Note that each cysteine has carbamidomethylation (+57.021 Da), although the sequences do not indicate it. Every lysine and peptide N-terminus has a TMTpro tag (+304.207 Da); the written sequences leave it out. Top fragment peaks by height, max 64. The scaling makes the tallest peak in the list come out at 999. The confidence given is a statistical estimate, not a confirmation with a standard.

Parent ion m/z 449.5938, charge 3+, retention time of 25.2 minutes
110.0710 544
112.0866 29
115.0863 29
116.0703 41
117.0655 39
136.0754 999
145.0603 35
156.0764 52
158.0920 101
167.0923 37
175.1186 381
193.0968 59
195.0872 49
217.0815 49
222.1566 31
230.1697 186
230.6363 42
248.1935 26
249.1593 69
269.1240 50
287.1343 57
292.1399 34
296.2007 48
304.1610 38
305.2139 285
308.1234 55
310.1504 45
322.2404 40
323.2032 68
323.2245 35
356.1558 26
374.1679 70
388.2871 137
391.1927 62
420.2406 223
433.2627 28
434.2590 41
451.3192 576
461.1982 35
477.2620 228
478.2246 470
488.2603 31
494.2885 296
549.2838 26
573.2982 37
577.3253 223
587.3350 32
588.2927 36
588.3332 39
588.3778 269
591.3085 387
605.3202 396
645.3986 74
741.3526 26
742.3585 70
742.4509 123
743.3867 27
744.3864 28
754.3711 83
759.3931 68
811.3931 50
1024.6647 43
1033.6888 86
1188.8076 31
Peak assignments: 451.3192: y1; 588.3778: y2; 645.3986: y3; 323.2032: y3++; 742.4509: y4; 420.2406: b1; 477.2620: b2; 605.3202: b3; 759.3931: b5; 588.2927: b3-NH3; 577.3253: a3; 292.1399: int. PGH; 110.0710: Imm-H; 305.2139: cleaved tag
Best candidate: DGQPGHK (prob. 99%)
Backbone bonds with an ion: 6 of 6
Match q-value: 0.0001
From protein: Collagen alpha-2(I) chain (Col1a2, Q01149)
Order not shown by the fragments: none

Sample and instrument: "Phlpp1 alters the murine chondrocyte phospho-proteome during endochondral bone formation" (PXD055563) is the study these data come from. Origin (species): Mus musculus. Experimental condition: material: chondrocytes; extract: total protein (unenriched); fraction: 11. Proteolytic enzyme: trypsin. Source instrument: Orbitrap Fusion Lumos.